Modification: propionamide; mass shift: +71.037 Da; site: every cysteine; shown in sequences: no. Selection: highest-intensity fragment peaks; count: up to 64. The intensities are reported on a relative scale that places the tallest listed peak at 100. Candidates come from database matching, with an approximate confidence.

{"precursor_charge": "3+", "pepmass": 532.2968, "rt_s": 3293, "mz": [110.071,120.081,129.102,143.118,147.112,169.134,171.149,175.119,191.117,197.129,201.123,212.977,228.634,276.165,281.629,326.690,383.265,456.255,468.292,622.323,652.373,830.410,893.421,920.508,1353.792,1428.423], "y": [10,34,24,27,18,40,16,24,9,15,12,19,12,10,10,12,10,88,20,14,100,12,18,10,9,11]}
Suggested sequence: VVLASSASDIPVPSPR - fairly high
Chemical formula: C70H119N19O23
Monoisotopic mass: 1593.8726 Da
Species: Bos taurus
Residues the ladder does not order: V1-A4, S5-D9, P11-V12, P13-P15
Explained peaks:
int(PV-CO)	169.134
a2	171.149
y1	175.119
int(PV)	197.129
y4²⁺	228.634
y6²⁺	326.690
b4	383.265
y4	456.255
y6	652.373
b9	830.410

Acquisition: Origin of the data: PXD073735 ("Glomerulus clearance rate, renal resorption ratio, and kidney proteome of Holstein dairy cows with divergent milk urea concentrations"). Sample: Bos taurus. Recorded for this sample: strain: German Holstein; material: kidney cortex and medulla; medium: total mixed ration, 15% crude protein. The proteins underwent trypsin digestion. Mass spectrometer: Q Exactive HF.